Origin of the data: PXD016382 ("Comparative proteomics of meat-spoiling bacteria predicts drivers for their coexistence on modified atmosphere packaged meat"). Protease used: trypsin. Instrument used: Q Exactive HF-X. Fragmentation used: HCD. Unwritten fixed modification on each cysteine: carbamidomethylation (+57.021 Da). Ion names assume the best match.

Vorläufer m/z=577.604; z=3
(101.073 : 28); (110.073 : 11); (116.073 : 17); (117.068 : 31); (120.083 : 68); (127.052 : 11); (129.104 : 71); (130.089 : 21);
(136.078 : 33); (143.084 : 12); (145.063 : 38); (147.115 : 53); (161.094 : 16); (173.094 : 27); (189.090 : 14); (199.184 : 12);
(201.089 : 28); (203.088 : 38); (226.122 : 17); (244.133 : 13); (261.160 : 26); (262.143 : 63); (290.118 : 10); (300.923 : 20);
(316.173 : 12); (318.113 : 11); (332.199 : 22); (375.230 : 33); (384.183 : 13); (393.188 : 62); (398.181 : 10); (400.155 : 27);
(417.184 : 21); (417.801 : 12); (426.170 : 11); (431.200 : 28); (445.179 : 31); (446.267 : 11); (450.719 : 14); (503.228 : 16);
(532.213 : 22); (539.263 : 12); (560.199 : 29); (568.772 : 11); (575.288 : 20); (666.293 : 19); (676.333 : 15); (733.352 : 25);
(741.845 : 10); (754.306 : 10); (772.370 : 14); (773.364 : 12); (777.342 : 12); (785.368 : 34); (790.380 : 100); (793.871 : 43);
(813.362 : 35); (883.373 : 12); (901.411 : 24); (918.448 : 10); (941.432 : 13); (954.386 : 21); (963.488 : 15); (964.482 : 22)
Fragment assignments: 101.07 -> imm(Q); 117.07 -> a2; 120.08 -> imm(F); 127.05 -> b2-H2O; 129.10 -> y1-H2O; 130.09 -> y1-NH3; 136.08 -> imm(Y); 145.06 -> b2; 147.12 -> y1; 173.09 -> internal EA-CO; 201.09 -> internal EA; 244.13 -> y2-NH3; 261.16 -> y2; 332.20 -> y3; 398.18 -> b7-H2O^2+; 450.72 -> y9-H2O^2+; 503.23 -> b5; 575.29 -> y5; 666.29 -> b6; 676.33 -> y6; 733.35 -> y7; 741.85 -> y13-NH3^2+; 772.37 -> y8-H2O; 785.37 -> y14-NH3^2+; 790.38 -> y8; 793.87 -> y14^2+; 813.36 -> b7; 901.41 -> y9-NH3; 918.45 -> y9; 941.43 -> b8
Peptide call: GSSDRYFQGGTNEANK - very strong, 99%
Modifications: none | Molecular formula: C71H107N23O28 | Share of listed intensity explained: 56% | Bonds covered: 11 of 15 | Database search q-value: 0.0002 | Neutral mass: 1729.790 Da | Order not shown by the fragments: G1-S2, S3-R5, N12-E13